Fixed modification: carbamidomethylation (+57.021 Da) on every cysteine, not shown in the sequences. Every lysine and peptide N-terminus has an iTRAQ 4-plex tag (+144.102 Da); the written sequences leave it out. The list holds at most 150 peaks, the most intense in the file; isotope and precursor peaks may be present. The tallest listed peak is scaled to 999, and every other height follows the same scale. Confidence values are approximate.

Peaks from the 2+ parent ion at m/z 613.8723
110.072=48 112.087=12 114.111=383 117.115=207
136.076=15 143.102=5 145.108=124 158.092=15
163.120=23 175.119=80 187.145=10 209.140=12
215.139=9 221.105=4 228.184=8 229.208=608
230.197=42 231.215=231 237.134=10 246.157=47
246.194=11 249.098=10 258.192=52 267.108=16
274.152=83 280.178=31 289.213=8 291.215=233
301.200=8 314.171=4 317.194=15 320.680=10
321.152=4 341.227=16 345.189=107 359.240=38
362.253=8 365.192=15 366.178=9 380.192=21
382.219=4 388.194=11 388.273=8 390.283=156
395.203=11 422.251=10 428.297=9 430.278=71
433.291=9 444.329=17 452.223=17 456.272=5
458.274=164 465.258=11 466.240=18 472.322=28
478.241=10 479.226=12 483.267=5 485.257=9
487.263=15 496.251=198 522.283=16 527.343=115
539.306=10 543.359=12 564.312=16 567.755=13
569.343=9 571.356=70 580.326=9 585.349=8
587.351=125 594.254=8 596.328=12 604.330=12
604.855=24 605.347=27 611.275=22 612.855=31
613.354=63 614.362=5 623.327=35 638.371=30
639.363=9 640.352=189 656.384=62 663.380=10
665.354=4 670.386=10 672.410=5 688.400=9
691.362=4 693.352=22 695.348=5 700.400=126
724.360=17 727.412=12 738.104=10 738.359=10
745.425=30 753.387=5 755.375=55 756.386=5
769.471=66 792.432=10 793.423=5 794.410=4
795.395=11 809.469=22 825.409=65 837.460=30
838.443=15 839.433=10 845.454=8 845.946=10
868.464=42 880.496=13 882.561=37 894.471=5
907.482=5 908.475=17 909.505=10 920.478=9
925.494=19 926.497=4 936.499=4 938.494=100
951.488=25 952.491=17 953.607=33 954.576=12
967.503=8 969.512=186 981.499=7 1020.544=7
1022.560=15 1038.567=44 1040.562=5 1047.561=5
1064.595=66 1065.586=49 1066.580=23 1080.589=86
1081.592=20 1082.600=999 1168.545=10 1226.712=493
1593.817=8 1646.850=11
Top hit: EALLEHVK - confident, 99%
Mods: only the fixed ones | Elemental formula: C50[13C]6H95N13[15N]2O15 | Calculated mass: 1225.7274 Da | Intensity explained: 31% | Cleavages seen: 7 of 7 | Species: Neisseria gonorrhoeae | Residues the ladder does not order: none
Identified fragments: 114.111 tag reporter, 291.215 y1, 117.115 tag reporter, 458.274 b3, 390.283 y2, 700.400 b5, 145.108 intact tag, 527.343 y3, 345.189 b2, 274.152 b1, 430.278 a3, 571.356 b4, 769.471 y5, 656.384 y4, 110.072 imm. H, 246.157 a1, 882.561 y6, 837.460 b6, 638.371 y4-H2O, 809.469 a6, 380.192 int. LEH, 317.194 a2, 543.359 a4, 639.363 y4-NH3, 366.178 int. EHV

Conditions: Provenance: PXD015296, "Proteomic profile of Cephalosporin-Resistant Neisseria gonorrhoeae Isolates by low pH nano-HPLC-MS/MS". Sample species: Neisseria gonorrhoeae. Sample conditions: material: cells; medium: GC agar; time: 20 h growth; extract: whole-cell lysate, tryptic peptides; itraq channels: reference strain ATCC 49226 (114) and three cephalosporin-resistant clinical isolates (115, 116, 117). Protease: trypsin. Measured on Q Exactive.